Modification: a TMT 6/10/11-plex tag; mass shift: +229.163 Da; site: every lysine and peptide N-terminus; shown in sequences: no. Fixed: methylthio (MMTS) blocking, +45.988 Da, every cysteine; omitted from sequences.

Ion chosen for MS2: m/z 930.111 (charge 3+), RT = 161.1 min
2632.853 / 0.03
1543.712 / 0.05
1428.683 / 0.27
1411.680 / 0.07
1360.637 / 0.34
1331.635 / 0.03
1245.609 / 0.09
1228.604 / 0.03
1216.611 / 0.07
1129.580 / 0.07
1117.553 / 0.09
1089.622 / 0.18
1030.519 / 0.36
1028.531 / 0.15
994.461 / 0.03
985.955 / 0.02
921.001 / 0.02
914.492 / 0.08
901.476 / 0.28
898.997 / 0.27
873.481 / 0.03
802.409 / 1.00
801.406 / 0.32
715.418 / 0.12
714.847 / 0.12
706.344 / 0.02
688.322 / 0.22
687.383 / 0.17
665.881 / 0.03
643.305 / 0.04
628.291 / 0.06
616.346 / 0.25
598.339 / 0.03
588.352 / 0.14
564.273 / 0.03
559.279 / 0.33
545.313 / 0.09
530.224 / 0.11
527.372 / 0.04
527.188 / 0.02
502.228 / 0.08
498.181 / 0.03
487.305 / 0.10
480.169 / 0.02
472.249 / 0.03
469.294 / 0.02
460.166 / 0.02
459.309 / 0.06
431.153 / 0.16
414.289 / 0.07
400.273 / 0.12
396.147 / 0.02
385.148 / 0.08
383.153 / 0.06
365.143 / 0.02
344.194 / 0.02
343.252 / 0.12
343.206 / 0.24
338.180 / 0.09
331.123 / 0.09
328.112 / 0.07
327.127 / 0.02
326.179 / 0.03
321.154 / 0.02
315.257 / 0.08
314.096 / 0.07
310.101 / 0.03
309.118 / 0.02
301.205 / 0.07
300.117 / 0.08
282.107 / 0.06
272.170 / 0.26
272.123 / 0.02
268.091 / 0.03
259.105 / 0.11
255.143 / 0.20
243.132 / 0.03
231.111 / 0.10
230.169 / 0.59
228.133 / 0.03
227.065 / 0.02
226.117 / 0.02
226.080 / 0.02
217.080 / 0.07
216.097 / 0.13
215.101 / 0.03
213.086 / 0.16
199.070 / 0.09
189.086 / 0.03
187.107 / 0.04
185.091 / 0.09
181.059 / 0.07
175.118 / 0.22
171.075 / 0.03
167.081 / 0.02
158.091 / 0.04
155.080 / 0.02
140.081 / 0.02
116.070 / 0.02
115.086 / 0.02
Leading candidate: LGSEADVESQDPDSTNLLESEAPR
Conf.: very high
Modifications: only the fixed ones
Formula: C112[13C]4H187N30[15N]O48
Theoretical neutral mass: 2787.3249 Da
Cleavages seen: 23 of 23
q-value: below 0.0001
Measured neutral mass: 2787.311 Da
Peak identities: 175.118 = y_1; 272.170 = y_2; 343.206 = y_3; 472.249 = y_4; 559.279 = y_5; 688.322 = y_6; 801.406 = y_7; 914.492 = y_8; 1028.531 = y_9; 1129.580 = y_10; 1216.611 = y_11; 1331.635 = y_12; 1428.683 = y_13; 714.847 = y_13^2; 1543.712 = y_14; 343.252 = b_1; 400.273 = b_2; 487.305 = b_3; 616.346 = b_4; 687.383 = b_5; 802.409 = b_6; 901.476 = b_7; 1030.519 = b_8; 1117.553 = b_9; 1245.609 = b_10; 1360.637 = b_11; 158.091 = y_1-17; 255.143 = y_2-17; 326.179 = y_3-17; 469.294 = b_3-18; 598.339 = b_4-18; 315.257 = a_1; 459.309 = a_3; 588.352 = a_4; 873.481 = a_7; 171.075 = int ST-18; 185.091 = int DP-28; 187.107 = int DV-28; 189.086 = int ST; 199.070 = int SE-18; 213.086 = int DP; 215.101 = int DV; 216.097 = int SQ; 217.080 = int SE; 228.133 = int NL; 243.132 = int LE; 282.107 = int PDS-18; 300.117 = int PDS; 328.112 = int DPD; 331.123 = int SQD; 460.166 = int ESQD; 628.291 = int PDSTNL; 230.169 = cleaved tag

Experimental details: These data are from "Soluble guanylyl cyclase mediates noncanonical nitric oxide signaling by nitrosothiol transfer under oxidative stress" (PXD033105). Organisms in this study: Mus musculus and Rattus norvegicus. Digestion protease: trypsin. MS used: Q Exactive HF.